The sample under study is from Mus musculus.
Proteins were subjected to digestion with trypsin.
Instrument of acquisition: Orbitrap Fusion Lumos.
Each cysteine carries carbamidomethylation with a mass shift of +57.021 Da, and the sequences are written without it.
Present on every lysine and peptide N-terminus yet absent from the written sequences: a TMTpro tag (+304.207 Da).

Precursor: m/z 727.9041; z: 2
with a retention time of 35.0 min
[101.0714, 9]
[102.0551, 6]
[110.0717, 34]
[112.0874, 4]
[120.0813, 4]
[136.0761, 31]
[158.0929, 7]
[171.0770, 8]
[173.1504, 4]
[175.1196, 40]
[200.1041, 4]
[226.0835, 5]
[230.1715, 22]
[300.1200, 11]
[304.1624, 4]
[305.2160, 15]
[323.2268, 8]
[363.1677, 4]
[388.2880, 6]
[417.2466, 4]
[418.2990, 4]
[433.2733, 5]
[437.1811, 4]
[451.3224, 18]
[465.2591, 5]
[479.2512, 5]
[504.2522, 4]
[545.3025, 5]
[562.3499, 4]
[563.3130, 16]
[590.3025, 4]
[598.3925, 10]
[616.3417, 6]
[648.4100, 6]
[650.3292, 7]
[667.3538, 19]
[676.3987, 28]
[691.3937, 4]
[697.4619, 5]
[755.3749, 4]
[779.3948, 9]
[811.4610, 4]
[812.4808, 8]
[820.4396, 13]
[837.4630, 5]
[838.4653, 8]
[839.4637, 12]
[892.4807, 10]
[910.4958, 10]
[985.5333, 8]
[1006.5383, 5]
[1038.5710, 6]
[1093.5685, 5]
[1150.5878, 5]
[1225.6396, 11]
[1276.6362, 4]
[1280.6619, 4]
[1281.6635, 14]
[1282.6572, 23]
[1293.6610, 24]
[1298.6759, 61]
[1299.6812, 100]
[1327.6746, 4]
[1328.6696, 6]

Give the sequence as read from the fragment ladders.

Precursor m/z 727.9041 at 2+ works out to 1453.794 Da neutral mass.

y series, read from the C-terminus, starting from water plus a proton (19.018):
y1 175.1196: +156.1018 = R
y2 304.1624: +129.0428 = E
y3 417.2466: +113.0842 = L/I
y4 545.3025: +128.0559 = Q
y5 616.3417: +71.0392 = A
y6 779.3948: +163.0531 = Y
y7 892.4807: +113.0859 = L/I
y8 1006.5383: +114.0576 = N
y9 1093.5685: +87.0302 = S
Intact peptide (MH+) less the final y ion: 361.23 = G with the terminal +304.21

Reading from the N-terminal end, the b series starts at a proton (1.007):
b(n) 563.3130: +562.3057 = maybe E + E, after taking off the terminal +304.21
b(n) 676.3987: +113.0857 = L/I
b(n) 839.4637: +163.0650 = Y
b(n) 910.4958: +71.0321 = A
b(n) 1038.5710: +128.0752 = Q
Last b -> MH+ - H2O (whole peptide): 398.22 = a gap (residues unknown)

The matched sequence, GSNLYAQLER, has a theoretical mass of 1453.785 Da. Telling L from I takes more than these masses.

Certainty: 0.99
Peak labels:
- imm. Q, 101.0714
- imm. E, 102.0551
- imm. R-NH3, 112.0874
- imm. Y, 136.0761
- y1-NH3, 158.0929
- y1, 175.1196
- y2, 304.1624
- whole tag, 305.2160
- internal YAQ, 363.1677
- y3, 417.2466
- y4, 545.3025
- b3, 563.3130
- y5, 616.3417
- b4, 676.3987
- y6, 779.3948
- a5, 811.4610
- b5, 839.4637
- y7, 892.4807
- b6, 910.4958
- y8, 1006.5383
- b7, 1038.5710
- y9, 1093.5685
- b9, 1280.6619